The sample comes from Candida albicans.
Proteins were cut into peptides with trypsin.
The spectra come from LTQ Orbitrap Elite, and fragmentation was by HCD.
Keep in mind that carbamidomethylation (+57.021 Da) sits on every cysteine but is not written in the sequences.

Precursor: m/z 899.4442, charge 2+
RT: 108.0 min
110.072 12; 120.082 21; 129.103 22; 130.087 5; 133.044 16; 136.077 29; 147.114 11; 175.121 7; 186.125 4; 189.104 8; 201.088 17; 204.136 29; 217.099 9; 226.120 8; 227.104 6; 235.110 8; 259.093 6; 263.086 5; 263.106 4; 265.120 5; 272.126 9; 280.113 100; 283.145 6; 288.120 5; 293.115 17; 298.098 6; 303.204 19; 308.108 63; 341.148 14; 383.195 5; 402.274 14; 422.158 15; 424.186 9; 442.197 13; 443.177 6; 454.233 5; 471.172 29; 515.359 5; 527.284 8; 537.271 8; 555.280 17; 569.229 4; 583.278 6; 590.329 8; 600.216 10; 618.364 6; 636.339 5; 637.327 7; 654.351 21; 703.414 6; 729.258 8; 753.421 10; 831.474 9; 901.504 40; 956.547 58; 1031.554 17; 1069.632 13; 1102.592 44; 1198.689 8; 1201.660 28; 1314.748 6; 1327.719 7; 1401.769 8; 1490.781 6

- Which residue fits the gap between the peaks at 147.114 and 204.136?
  The spacing comes out at 57.022. That corresponds to glycine (G), residue mass 57.021.

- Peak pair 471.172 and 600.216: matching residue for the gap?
  The separation is 129.044, consistent with glutamate (E) at residue mass 129.043.

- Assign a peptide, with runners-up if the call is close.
  - CFYEELPENTLVVGK (prob. 0.99)

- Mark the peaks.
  {"120.082": "imm. F", "129.103": "y1-H2O", "130.087": "y1-NH3", "133.044": "a1", "136.077": "imm. Y", "147.114": "y1", "186.125": "y2-H2O", "204.136": "y2", "227.104": "internal-PE", "259.093": "internal-EE", "265.120": "internal-YE-CO", "280.113": "a2", "293.115": "internal-YE", "303.204": "y3", "308.108": "b2", "341.148": "internal-PEN", "402.274": "y4", "422.158": "internal-YEE", "442.197": "internal-PENT", "443.177": "a3", "454.233": "internal-LPEN", "471.172": "b3", "515.359": "y5", "555.280": "internal-PENTL", "569.229": "internal-FYEE", "600.216": "b4", "654.351": "internal-PENTLV", "729.258": "b5", "956.547": "y9", "1069.632": "y10", "1327.719": "y12", "1490.781": "y13"}

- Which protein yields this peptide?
  Erp5p (ERP5, A0A1D8PF48), residues 34 to 48.

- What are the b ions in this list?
  b2, b3, b4 and b5.